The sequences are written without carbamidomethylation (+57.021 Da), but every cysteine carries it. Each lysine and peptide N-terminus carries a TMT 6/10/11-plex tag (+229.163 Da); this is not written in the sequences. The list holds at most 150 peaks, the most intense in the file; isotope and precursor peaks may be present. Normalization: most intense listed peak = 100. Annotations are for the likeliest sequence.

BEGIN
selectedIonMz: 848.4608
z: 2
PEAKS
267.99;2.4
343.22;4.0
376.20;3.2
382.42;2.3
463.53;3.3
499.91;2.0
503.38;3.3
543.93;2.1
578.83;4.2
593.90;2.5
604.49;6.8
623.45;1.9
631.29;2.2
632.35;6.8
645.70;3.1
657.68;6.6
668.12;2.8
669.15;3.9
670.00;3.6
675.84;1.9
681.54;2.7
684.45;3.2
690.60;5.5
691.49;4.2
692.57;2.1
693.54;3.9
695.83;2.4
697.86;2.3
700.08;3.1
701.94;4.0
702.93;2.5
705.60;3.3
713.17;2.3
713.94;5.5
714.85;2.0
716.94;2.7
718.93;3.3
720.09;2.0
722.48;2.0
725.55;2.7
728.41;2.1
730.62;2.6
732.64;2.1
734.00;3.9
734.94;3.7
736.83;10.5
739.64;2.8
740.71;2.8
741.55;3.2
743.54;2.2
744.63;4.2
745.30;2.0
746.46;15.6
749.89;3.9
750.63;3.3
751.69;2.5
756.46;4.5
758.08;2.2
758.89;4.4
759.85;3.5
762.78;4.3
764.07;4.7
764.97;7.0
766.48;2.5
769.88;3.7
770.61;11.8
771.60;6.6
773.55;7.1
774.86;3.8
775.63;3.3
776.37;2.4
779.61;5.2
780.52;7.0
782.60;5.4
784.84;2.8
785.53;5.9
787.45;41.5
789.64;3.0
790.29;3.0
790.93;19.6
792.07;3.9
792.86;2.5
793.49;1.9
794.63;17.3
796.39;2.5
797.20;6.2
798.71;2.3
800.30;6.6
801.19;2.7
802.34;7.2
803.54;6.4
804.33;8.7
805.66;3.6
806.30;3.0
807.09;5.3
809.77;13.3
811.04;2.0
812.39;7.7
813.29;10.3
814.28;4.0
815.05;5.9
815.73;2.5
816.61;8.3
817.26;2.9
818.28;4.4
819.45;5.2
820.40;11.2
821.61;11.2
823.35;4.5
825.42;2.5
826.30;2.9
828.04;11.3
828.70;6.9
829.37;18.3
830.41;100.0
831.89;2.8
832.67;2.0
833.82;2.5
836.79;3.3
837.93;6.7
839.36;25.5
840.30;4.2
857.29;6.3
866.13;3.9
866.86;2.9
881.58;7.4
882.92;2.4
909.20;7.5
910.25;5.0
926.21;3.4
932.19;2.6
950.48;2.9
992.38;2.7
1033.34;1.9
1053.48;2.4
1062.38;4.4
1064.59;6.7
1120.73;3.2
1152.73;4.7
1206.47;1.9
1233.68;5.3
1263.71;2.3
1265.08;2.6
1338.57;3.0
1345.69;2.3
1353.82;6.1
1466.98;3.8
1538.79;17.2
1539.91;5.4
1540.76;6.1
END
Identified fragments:
343.22: b1+
376.20: y1+
503.38: b2+
632.35: b3+
728.41: b4-H2O+
746.46: b4+
787.45: y5+
839.36: precursor-H2O++
950.48: y6+
1064.59: y7+
1233.68: b8+
First choice: LCENYPNLSK
Probability correct: 99%
Theoretical neutral mass: 1694.9067 Da
Precursor mass error: +0.2 ppm
Protein: SRR1-like protein BER1 (BER1, Q06688)
Protein positions: 175-184
Precursor neutral mass: 1694.907 Da

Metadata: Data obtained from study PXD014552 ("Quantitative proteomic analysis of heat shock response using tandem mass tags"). Sampled organism(s): Saccharomyces cerevisiae. Reduction (TCEP), alkylation (iodoacetamide), chloroform-methanol cleanup, trypsin digestion, Sep-Pak desalting, TMT 2-plex labelling, basic-pH C18 fractionation into super-fractions, nano-LC C18 on Orbitrap Fusion/Lumos with CID MS2 ion trap and SPS-HCD MS3 (multinotch). Experimental condition: run type: fraction series; method: TMT 2-plex, multinotch SPS-MS3, Orbitrap Fusion; fraction: fraction 19. The fragment scans are low resolution (about ±0.5 m/z).